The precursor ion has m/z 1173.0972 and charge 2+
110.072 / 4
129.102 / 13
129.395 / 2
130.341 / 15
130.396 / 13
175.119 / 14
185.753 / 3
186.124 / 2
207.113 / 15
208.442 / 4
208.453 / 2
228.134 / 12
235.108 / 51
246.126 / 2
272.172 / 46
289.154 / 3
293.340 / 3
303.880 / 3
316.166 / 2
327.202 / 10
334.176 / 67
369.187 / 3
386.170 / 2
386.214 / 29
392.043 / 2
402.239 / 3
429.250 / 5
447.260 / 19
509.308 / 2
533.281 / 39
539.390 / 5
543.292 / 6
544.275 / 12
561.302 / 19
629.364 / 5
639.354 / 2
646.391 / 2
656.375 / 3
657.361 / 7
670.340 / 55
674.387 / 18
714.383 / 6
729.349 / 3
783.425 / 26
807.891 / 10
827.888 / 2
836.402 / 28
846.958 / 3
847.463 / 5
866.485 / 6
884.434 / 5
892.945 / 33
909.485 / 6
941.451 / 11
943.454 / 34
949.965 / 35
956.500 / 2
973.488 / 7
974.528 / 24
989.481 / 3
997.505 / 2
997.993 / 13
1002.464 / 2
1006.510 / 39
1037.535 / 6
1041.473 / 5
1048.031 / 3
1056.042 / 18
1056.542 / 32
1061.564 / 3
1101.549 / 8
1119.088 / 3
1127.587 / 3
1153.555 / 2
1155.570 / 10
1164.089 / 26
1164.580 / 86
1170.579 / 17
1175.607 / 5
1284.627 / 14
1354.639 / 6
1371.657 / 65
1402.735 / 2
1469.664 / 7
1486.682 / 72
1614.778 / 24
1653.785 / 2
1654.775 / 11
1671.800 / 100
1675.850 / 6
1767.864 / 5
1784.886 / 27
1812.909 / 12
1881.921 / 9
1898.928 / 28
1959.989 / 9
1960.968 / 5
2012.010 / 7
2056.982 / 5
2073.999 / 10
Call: SFVLNLGKDSNNLC[Carbamidomethyl]LHFNPR [99%]
Molecular formula: C103H161N31O30S
Monoisotopic mass: 2344.1746 Da
Precursor mass error: +2.2 ppm
Backbone bonds with an ion: 18 of 19
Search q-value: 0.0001
Protein: Galectin-1 (LGALS1, P09382)
Protein positions: 30-49
Annotation: 110.072 = imm(H); 175.119 = y1; 186.124 = internal GK; 207.113 = a2; 228.134 = internal LN; 235.108 = b2; 272.172 = y2; 316.166 = b3-H2O; 327.202 = internal VLN; 334.176 = b3; 369.187 = y3-NH3; 386.214 = y3; 429.250 = b4-H2O; 447.260 = b4; 533.281 = y4; 543.292 = b5-H2O; 544.275 = b5-NH3; 561.302 = b5; 646.391 = a6; 656.375 = b6-H2O; 657.361 = b6-NH3; 670.340 = y5; 674.387 = b6; 714.383 = b7-NH3; 783.425 = y6; 807.891 = y13(2+); 827.888 = y14-NH3(2+); 836.402 = y14(2+); 884.434 = y15-NH3(2+); 892.945 = y15(2+); 941.451 = y16-NH3(2+); 943.454 = y7; 949.965 = y16(2+); 974.528 = b9; 997.505 = y17-H2O(2+); 997.993 = y17-NH3(2+); 1006.510 = y17(2+); 1056.042 = y18(2+); 1056.542 = y8; 1061.564 = b10; 1153.555 = y9-NH3; 1164.089 = p-H2O(2+); 1164.580 = p-NH3(2+); 1170.579 = y9; 1175.607 = b11; 1284.627 = y10; 1354.639 = y11-NH3; 1371.657 = y11; 1402.735 = b13; 1469.664 = y12-NH3; 1486.682 = y12; 1614.778 = y13; 1653.785 = y14-H2O; 1654.775 = y14-NH3; 1671.800 = y14; 1675.850 = b15; 1767.864 = y15-NH3; 1784.886 = y15; 1812.909 = b16; 1898.928 = y16; 1959.989 = b17; 2012.010 = y17; 2056.982 = b18-NH3; 2073.999 = b18

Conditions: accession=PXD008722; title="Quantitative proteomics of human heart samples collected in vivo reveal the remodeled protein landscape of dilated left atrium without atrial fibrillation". Sample origin: Homo sapiens. Sample conditions: material: right atrium biopsy; clinical group: mitral valve regurgitation; fraction: 5. The proteins had been digested by trypsin. Instrument = Q Exactive; fragmentation = HCD.